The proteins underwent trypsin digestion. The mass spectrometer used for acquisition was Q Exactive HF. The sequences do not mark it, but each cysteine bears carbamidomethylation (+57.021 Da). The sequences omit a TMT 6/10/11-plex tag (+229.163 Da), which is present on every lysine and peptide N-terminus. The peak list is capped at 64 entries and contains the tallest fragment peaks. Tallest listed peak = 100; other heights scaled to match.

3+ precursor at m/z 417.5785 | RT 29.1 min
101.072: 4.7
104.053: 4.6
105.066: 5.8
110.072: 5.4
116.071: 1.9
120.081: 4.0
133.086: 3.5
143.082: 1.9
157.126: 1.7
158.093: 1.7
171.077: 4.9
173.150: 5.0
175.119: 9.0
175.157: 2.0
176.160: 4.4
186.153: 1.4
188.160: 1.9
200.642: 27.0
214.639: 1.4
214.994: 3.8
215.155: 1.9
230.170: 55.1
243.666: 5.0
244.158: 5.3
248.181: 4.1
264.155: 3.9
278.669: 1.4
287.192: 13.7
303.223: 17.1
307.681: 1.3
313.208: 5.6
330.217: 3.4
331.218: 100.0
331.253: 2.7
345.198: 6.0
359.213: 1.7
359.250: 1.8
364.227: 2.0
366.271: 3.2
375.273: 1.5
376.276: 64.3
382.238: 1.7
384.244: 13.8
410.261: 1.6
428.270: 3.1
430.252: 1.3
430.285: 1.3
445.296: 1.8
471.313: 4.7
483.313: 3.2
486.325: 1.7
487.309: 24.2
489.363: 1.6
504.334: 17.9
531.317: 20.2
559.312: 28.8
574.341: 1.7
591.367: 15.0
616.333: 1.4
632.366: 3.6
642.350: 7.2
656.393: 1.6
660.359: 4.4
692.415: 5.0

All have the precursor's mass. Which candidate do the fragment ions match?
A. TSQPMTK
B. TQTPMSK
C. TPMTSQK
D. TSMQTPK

Option C: TPMTSQK. Counting the matched b and y ions gives 2 for A, 2 for B, 8 for C and 2 for D.

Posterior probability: 0.99
Interpreted peaks: y(1) = 376.276, y(2) = 504.334, y(3) = 591.367, y(4) = 692.415, b(1) = 331.218, b(2) = 428.270, b(3) = 559.312, b(4) = 660.359, y(1)-NH3 = 359.250, y(2)-H2O = 486.325, y(2)-NH3 = 487.309, y(2)-NH3²⁺ = 244.158, y(3)-NH3 = 574.341, b(2)-H2O = 410.261, b(4)-H2O = 642.350, a(1) = 303.223, a(3) = 531.317, a(4) = 632.366, immonium Q = 101.072, immonium M = 104.053, intact tag = 230.170